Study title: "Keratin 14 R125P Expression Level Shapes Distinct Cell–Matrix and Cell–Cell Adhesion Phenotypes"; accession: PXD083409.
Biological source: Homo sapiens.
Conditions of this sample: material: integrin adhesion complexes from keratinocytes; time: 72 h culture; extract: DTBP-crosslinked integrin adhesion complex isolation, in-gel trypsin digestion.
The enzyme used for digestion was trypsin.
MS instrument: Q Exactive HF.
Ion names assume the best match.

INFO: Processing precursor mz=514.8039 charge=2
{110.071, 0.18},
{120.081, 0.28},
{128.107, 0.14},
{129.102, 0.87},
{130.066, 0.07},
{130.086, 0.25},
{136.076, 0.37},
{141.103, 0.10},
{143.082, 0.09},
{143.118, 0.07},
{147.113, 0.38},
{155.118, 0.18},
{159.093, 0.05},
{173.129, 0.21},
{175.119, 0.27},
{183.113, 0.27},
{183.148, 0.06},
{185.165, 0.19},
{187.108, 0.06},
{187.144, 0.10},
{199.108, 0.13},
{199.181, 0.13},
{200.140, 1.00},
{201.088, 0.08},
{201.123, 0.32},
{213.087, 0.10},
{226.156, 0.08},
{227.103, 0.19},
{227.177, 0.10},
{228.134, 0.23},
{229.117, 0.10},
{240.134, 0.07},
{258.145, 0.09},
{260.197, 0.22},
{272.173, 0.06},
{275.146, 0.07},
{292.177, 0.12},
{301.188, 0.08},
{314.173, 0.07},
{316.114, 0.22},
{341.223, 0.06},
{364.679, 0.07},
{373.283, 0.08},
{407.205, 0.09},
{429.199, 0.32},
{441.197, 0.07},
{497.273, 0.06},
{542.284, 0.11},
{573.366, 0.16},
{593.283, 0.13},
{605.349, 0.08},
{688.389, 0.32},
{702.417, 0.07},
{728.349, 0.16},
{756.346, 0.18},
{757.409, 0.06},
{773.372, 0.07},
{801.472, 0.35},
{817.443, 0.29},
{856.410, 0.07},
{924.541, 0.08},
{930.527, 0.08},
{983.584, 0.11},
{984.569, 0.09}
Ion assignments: 129.102 y1-H2O, 130.086 y1-NH3, 147.113 y1, 200.140 a2, 228.134 b2, 260.197 y2, 314.173 int AEI, 316.114 int DAE, 341.223 b3, 373.283 y3, 429.199 int IDAE, 573.366 y5, 688.389 y6, 801.472 y7
Suggested sequence: NLIDAEIIK - almost certain
Formula: C46H81N11O15
Calculated mass: 1027.5914 Da
Precursor error: +1.8 ppm
Matched intensity: 42%
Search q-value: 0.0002
From protein: Kinetochore-associated protein 1 (KNTC1, P50748)
Location: 246-254
Neutral mass: 1027.593 Da
Order taken from the database: N1-L2, A5-E6